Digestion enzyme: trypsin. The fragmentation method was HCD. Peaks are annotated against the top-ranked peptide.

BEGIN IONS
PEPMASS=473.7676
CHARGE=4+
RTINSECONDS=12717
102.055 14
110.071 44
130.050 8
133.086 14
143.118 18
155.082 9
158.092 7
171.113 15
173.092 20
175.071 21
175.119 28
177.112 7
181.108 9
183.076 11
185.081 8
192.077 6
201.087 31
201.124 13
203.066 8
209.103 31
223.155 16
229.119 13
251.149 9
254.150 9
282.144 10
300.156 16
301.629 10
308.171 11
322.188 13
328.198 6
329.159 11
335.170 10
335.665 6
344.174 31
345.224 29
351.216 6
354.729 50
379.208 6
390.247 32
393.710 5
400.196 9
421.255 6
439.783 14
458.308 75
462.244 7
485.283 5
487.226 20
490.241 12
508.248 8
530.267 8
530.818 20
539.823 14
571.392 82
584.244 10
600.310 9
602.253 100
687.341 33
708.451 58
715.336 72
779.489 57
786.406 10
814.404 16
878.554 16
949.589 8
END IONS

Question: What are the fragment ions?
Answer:
| m/z | ion |
|---|---|
| 175.119 | y1 |
| 345.224 | y3 |
| 458.308 | y4 |
| 571.392 | y5 |
| 708.451 | y6 |
| 354.729 | y6^2+ |
| 779.489 | y7 |
| 390.247 | y7^2+ |
| 878.554 | y8 |
| 439.783 | y8^2+ |
| 949.589 | y9 |
| 539.823 | y10^2+ |
| 203.066 | b2 |
| 487.226 | b4 |
| 602.253 | b5 |
| 301.629 | b5^2+ |
| 715.336 | b6 |
| 814.404 | b7 |
| 158.092 | y1-17 |
| 328.198 | y3-17 |
| 530.818 | y10-18^2+ |
| 584.244 | b5-18 |
| 175.071 | a2 |
| 687.341 | a6 |
| 786.406 | a7 |
| 143.118 | internal AV-28 |
| 171.113 | internal AV |
| 173.092 | internal EA-28 |
| 181.108 | internal AH-28 |
| 183.076 | internal EA-18 |
| 201.087 | internal EA |
| 201.124 | internal DL-28 |
| 209.103 | internal AH |
| 223.155 | internal HI-28 |
| 229.119 | internal DL |
| 251.149 | internal HI |
| 282.144 | internal VEA-18 |
| 300.156 | internal VEA |
| 308.171 | internal VAH |
| 322.188 | internal AHI |
| 379.208 | internal AVAH |
| 400.196 | internal QRD |
| 421.255 | internal VAHI |
| 102.055 | immonium E |
| 110.071 | immonium H |

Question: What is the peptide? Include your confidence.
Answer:
  DSQRDLVEAVAHILGIR 0.99

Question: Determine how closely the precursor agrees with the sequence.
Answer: The calculated m/z is 473.7642, so the error is +7.2 ppm.

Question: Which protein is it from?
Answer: Fatty acid synthase (FASN, P49327), residues 2122 to 2138.